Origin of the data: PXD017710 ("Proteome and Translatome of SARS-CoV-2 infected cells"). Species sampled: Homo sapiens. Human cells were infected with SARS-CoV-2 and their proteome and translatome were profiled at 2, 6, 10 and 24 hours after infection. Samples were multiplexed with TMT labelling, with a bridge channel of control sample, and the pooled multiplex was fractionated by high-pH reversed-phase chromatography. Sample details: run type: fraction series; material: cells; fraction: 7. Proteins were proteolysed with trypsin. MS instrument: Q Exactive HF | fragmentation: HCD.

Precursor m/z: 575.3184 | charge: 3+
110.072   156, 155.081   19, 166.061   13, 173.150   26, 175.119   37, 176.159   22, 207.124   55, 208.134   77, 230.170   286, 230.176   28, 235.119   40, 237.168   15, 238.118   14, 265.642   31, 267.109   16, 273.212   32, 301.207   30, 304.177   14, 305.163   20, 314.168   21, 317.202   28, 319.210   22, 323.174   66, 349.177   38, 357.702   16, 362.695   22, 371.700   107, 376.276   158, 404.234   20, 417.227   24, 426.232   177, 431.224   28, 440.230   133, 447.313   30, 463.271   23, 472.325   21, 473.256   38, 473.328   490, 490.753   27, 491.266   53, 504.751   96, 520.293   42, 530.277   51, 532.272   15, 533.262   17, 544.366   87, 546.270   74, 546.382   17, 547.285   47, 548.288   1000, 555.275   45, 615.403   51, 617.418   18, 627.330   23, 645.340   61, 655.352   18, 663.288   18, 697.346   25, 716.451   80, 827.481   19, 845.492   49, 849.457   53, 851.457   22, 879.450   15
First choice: (+229.16)-SSSGPPHETAAPK(+229.16) (99%)
Calculated monoisotopic mass: 1722.9306 Da; Error: +1.6 ppm; Matched intensity: 74%; Protein: Nuclear receptor corepressor 2 (NCOR2, Q9Y618); Protein positions: 1296-1308; Protein's organism: Homo sapiens; Observed mass: 1722.933 Da; Order not fixed by the main ion series: P6-H7
Ion assignments: y1 (376.276) | y2 (473.328) | y2²⁺ (237.168) | y3 (544.366) | y4 (615.403) | y5 (716.451) | y6 (845.492) | b1 (317.202) | b2 (404.234) | b3 (491.266) | b4 (548.288) | b5 (645.340) | b7 (879.450) | b7²⁺ (440.230) | b8²⁺ (504.751) | b9²⁺ (555.275) | y6-H2O (827.481) | b3-H2O (473.256) | b4-H2O (530.277) | b5-H2O (627.330) | b7-H2O²⁺ (431.224) | b9-H2O²⁺ (546.270) | a3 (463.271) | a4 (520.293) | a7 (851.457) | int GP (155.081) | int PH-CO (207.124) | int PH (235.119) | int HE (267.109) | immonium H (110.072) | intact tag (230.170)